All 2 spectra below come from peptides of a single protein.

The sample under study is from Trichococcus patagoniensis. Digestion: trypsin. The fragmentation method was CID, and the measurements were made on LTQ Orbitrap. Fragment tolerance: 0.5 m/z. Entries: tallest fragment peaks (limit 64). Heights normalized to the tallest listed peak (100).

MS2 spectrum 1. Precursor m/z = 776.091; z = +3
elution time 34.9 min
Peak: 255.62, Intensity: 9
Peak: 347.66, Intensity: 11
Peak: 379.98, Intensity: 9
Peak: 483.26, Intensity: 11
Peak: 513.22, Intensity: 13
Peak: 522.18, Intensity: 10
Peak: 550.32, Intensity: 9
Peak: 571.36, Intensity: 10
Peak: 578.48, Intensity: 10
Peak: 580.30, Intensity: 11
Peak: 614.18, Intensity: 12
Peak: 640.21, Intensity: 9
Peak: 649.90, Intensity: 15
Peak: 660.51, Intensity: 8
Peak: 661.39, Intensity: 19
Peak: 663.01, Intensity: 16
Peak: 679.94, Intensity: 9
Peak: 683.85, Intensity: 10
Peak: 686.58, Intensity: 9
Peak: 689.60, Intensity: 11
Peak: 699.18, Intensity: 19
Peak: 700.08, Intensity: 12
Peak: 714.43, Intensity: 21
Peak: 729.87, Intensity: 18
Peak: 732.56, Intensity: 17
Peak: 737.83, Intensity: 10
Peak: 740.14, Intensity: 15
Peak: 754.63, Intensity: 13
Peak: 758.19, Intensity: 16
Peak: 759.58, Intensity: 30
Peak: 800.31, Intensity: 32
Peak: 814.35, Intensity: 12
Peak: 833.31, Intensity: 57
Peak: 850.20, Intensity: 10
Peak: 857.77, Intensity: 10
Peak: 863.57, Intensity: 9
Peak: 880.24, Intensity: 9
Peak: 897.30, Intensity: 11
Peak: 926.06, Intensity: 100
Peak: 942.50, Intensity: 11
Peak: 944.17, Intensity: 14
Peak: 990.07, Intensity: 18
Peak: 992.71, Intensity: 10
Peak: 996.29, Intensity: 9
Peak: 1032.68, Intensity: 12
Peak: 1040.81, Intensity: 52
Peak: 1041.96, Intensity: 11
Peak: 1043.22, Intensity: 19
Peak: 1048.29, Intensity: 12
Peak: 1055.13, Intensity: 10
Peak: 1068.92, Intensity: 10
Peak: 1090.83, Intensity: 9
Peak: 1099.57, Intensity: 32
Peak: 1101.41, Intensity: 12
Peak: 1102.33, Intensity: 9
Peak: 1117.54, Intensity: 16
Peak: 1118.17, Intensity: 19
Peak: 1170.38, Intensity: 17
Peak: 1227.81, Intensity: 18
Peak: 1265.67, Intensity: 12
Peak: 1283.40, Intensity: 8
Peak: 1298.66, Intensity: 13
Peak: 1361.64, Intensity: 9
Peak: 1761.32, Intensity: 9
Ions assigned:
926.06 y17 2+
833.31 y15 2+
1040.81 b19 2+
800.31 y7
1099.57 y10
714.43 b13 2+
699.18 y6
1043.22 b9
990.07 y18 2+
1170.38 y11
758.19 b7
740.14 b7-H2O
649.90 b12 2+
944.17 b8
1298.66 b12
614.18 b11 2+
814.35 b15 2+
897.30 y16 2+
578.48 b10 2+
522.18 b9 2+
1090.83 b20 2+
550.32 y10 2+
660.51 y18 3+
1283.40 y12
Match: SMEKGQPWVIAAEVTVKPEVK
Match probability: 0.99

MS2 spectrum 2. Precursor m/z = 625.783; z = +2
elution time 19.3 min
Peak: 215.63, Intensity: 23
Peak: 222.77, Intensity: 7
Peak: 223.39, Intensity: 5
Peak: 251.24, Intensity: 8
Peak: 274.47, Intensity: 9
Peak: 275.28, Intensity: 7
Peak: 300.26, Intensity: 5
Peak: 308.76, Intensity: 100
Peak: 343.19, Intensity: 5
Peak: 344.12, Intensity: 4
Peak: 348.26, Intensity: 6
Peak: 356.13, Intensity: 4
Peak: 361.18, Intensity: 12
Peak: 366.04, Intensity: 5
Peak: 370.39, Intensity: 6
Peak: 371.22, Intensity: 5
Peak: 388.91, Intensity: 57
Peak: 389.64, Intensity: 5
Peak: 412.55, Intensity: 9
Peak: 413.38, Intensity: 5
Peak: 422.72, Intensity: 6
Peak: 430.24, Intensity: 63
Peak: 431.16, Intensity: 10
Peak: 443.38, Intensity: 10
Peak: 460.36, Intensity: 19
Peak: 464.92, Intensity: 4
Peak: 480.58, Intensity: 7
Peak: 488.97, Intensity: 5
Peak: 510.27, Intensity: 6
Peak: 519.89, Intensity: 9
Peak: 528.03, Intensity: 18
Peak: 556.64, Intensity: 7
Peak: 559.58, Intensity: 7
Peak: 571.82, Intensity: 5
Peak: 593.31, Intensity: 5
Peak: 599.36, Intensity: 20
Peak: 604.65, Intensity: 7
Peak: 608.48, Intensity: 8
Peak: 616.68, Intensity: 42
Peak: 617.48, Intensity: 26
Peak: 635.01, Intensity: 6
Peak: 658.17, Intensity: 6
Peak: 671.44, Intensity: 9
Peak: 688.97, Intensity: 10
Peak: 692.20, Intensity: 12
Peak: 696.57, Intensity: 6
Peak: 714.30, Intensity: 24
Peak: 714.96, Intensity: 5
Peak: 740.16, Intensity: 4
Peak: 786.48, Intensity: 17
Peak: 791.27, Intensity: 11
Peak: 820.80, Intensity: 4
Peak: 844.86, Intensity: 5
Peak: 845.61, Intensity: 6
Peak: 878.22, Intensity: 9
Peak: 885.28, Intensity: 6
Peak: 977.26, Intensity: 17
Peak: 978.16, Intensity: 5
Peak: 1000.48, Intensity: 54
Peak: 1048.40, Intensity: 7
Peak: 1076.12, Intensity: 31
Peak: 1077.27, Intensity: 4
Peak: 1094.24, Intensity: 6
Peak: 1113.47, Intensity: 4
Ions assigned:
308.76 y5 2+
430.24 y3
388.91 b3
616.68 prec-H2O 2+
1076.12 b9
714.30 y6-NH3
599.36 y5-NH3
977.26 b8
361.18 a3
431.16 y3 isotope
688.97 b6-NH3
519.89 b4
635.01 b5
978.16 b8 isotope
366.04 y6 2+
1077.27 b9 isotope
Match: [Gln->pyro-Glu]-QYNMDADRVR
Match probability: 0.99

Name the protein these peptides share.
Trigger factor (tig, A0A2T5ILQ5).

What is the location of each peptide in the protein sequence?
SMEKGQPWVIAAEVTVKPEVK (97-117), QYNMDADRVR (389-398).

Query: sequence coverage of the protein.
31 of 426 residues, which is 7%.